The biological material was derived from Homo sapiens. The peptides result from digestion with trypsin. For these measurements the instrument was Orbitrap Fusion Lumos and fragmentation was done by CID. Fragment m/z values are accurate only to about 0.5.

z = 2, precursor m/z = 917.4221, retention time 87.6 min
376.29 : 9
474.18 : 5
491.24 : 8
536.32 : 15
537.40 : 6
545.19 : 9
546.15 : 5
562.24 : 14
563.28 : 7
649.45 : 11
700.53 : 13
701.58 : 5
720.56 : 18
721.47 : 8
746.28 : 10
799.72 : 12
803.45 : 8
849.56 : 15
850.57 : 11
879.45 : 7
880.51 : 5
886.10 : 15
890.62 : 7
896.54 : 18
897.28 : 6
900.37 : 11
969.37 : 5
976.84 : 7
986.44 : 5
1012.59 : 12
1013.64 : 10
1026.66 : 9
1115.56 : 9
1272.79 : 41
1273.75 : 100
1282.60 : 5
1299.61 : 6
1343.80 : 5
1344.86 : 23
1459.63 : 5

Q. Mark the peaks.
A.
m/z 376.29: y1
m/z 474.18: b4-NH3
m/z 491.24: b4
m/z 536.32: y2
m/z 537.40: y2 iso1
m/z 545.19: b5-NH3
m/z 562.24: b5
m/z 563.28: b5 iso1
m/z 649.45: y3
m/z 720.56: y4
m/z 721.47: y4 iso1
m/z 849.56: y5
m/z 1012.59: y6
m/z 1272.79: y8
m/z 1343.80: y9

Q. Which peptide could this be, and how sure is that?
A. DNNM[+15.9949]APYYEALC[+57.0215]K[+229.1629]
Confidence: near certain

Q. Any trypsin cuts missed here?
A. None were missed.

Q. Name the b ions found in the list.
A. b4 and b5.

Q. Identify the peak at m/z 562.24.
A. m/z 562.24 represents b5, namely the first 5 residues (DNNMA), charge 1+.

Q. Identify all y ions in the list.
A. y1, y2, y3, y4, y5, y6, y8 and y9.